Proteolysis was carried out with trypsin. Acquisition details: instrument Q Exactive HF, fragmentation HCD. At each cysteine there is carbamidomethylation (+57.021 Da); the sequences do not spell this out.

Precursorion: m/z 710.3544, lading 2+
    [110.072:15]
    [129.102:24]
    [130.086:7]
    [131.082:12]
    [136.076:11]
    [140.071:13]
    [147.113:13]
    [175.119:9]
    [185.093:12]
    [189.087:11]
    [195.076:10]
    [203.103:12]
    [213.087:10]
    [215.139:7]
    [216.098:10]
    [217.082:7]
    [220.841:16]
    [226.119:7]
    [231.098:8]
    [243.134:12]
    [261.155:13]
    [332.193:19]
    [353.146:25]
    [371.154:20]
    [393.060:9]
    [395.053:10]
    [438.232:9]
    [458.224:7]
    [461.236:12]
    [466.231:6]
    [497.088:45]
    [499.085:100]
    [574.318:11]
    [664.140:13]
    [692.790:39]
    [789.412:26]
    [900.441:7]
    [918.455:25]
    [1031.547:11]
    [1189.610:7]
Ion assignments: 147.113 [y1 +K], 261.155 [y2 +N], 332.193 [y3 +A], 461.236 [y4 +E], 574.318 [y5 +L], 789.412 [y7 +SQ], 918.455 [y8 +E], 1031.547 [y9 +L], 1189.610 [y11 +GT], 231.098 [b2 +ET], 129.102 [y1-18], 130.086 [y1-17], 900.441 [y8-18], 213.087 [b2-18], 371.154 [b4-18], 203.103 [a2], 458.224 [int LESQ]
Possible identities:
1. ETGTLESQLEANK	0.99
Mods: none | Molecular formula: C58H98N16O25 | Calculated mass: 1418.6889 Da | Error: +3.8 ppm | Matched intensity: 36% | Cleavages seen: 9 of 12 | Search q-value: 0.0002